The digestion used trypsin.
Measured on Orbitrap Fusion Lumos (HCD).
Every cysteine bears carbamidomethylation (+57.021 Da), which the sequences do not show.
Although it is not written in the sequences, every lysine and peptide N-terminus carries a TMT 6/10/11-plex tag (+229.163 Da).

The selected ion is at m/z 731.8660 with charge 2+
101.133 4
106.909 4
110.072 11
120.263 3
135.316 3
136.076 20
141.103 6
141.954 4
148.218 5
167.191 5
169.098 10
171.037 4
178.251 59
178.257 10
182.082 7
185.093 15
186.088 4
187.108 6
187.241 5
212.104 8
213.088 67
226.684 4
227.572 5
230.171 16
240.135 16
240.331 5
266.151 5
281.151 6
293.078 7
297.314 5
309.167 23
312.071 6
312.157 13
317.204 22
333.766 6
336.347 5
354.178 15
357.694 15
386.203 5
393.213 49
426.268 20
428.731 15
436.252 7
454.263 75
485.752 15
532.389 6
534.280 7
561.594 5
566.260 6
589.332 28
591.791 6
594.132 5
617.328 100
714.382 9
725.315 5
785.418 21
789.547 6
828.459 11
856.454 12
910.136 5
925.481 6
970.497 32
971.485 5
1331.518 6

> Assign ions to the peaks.
110.07 (imm(H)), 136.08 (imm(Y)), 141.10 (int. PA-CO), 169.10 (int. PA), 182.08 (y1), 185.09 (int. PD-CO), 186.09 (int. AN), 212.10 (int. NP), 213.09 (int. PD), 230.17 (intact tag), 240.14 (int. PAA), 281.15 (y2), 312.16 (int. PDV), 317.20 (b1), 354.18 (int. PAAN), 393.21 (b5²⁺), 426.27 (a2), 428.73 (b6²⁺), 436.25 (b2-H2O), 454.26 (b2), 485.75 (b7²⁺), 534.28 (b8²⁺), 566.26 (int. PAANPD), 589.33 (a3), 591.79 (b9²⁺), 617.33 (b3), 714.38 (b4), 785.42 (b5), 828.46 (a6), 856.45 (b6), 970.50 (b7)

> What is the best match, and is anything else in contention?
SHYPAANPDVY, confident, 99%

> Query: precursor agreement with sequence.
m/z (calc) = 731.8618; error = +5.7 ppm.

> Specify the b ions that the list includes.
b1, b2, b3, b4, b5, b6, b7, b8 and b9.

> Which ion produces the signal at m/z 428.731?
Ion: b6²⁺. m/z: 428.731. Corresponds to the first 6 residues (SHYPAA), charge 2+.

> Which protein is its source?
Fumarate reductase/succinate dehydrogenase flavoprotein domain protein (Dhaf_2507, B8FUC1), residues 189 to 199.